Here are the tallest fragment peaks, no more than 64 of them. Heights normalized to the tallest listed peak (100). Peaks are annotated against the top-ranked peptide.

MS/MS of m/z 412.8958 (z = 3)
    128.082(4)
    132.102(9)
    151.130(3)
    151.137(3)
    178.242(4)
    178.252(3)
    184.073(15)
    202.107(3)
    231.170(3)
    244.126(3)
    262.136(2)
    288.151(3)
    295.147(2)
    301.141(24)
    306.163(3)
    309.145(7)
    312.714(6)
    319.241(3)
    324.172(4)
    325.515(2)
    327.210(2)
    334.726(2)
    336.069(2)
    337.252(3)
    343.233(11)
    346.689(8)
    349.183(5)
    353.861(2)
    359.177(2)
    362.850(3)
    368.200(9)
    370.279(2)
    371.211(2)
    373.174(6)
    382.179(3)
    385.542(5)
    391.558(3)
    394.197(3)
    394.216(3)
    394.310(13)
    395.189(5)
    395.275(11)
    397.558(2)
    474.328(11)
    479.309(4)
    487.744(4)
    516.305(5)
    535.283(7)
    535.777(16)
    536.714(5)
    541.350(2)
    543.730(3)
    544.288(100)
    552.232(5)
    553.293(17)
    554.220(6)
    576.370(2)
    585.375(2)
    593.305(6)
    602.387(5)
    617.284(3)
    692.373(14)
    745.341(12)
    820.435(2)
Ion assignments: 132.102 y1, 474.328 y4, 602.387 y5, 382.179 b5++, 553.293 b8++, 617.284 b4-H2O, 309.145 b4-H2O++, 745.341 b5-H2O, 373.174 b5-H2O++, 487.744 b7-H2O++, 544.288 b8-H2O++, 343.233 internal-KTL
Possible peptides:
- ERYWQKTLL 90%
Elemental formula: C58H89N15O15
Calculated monoisotopic mass: 1235.6663 Da
Intensity explained: 42%
Bond coverage: 3 of 8
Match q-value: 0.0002
Residues whose order the peaks leave open: E1-W4, K6-L8

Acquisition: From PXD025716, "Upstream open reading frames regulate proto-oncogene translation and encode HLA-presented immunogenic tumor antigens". Taxonomy: Homo sapiens. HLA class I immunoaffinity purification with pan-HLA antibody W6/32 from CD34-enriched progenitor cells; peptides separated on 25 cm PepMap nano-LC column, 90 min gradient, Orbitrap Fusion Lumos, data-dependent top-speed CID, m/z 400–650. The sample: material: CD34-enriched hematopoietic progenitor cells from mobilized blood; clinical group: benign (no hematological malignancy); extract: HLA class I peptides (W6/32 immunoaffinity); method: nano-LC-MS/MS, Orbitrap Fusion Lumos, CID, positive. No protease step here; the peptides were measured undigested. The fragments were produced by CID.